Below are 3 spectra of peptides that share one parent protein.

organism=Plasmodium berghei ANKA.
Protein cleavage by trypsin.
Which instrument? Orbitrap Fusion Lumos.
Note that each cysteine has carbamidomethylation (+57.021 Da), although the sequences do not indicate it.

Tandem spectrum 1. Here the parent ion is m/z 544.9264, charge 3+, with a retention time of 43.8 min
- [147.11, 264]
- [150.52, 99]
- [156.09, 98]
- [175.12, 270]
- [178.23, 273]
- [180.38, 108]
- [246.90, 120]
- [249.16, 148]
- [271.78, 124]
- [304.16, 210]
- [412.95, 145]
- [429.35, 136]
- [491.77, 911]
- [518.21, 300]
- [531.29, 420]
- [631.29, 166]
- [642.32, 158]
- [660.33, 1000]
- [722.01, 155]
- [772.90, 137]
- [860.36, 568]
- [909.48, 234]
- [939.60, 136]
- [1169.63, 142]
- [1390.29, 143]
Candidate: KNDCINDIENIER
Posterior probability: 99%
Runners-up: none found
Peak labels: 175.12 -> y1, 304.16 -> y2, 518.21 -> b4, 531.29 -> y4, 631.29 -> b5, 642.32 -> y5-H2O, 660.33 -> y5, 860.36 -> b7

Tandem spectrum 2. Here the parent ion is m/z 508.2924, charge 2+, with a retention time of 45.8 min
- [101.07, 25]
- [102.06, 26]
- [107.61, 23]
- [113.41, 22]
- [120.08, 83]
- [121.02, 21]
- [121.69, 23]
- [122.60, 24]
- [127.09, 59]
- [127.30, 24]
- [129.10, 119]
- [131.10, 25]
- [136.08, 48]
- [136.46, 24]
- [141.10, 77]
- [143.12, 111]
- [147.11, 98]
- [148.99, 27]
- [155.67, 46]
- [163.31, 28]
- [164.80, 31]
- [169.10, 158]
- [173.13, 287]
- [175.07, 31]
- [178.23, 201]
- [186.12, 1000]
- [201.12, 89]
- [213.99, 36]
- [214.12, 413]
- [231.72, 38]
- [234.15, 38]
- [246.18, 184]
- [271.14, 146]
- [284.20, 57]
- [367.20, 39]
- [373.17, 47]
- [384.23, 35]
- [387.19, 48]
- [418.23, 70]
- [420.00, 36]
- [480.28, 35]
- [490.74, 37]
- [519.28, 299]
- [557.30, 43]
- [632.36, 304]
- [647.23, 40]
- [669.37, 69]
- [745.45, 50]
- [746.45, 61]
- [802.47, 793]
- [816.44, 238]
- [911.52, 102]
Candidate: NVGIITGDVK
Posterior probability: 99%
Runners-up: none found
Peak labels: 129.10 -> y1-H2O, 147.11 -> y1, 186.12 -> a2, 214.12 -> b2, 246.18 -> y2, 271.14 -> b3, 284.20 -> int(GII), 367.20 -> b4-NH3, 373.17 -> int(TGDV), 384.23 -> b4, 387.19 -> int(ITGD), 418.23 -> y4, 480.28 -> b5-NH3, 519.28 -> y5, 632.36 -> y6, 745.45 -> y7, 802.47 -> y8

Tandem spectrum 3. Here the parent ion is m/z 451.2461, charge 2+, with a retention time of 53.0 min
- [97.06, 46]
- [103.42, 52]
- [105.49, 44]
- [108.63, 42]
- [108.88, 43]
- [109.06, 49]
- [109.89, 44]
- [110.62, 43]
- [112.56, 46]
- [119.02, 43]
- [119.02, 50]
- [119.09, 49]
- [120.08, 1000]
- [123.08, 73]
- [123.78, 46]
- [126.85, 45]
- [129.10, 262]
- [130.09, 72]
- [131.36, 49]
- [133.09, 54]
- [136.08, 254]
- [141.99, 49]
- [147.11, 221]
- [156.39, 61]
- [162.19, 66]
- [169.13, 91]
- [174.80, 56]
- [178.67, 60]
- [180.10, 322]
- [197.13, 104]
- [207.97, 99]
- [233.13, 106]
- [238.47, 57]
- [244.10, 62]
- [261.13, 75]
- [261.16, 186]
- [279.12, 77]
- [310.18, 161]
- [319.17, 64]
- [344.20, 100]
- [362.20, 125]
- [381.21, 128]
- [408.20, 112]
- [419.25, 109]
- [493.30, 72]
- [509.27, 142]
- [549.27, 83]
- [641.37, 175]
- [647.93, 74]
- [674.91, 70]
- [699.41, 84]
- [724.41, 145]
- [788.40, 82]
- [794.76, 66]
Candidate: LM[Oxidation]FIAYK
Posterior probability: 99%
Runners-up: none found
Peak labels: 120.08 -> immonium F, 129.10 -> y1-H2O, 130.09 -> y1-NH3, 136.08 -> immonium Y, 147.11 -> y1, 197.13 -> b2-CH4SO, 233.13 -> a2, 261.13 -> b2, 310.18 -> y2, 344.20 -> b3-CH4SO, 381.21 -> y3, 408.20 -> b3, 419.25 -> precursor-CH4SO 2+, 641.37 -> y5, 724.41 -> y6-CH4SO, 788.40 -> y6

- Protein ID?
  Helicase SKI2W, putative (PBANKA_0811100, A0A509AIE8).

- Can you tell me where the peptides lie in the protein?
  NVGIITGDVK (378-387), KNDCINDIENIER (1145-1157), LMFIAYK (1286-1292).

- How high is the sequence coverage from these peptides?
  Sequence coverage is 2% (30 of 1363 residues).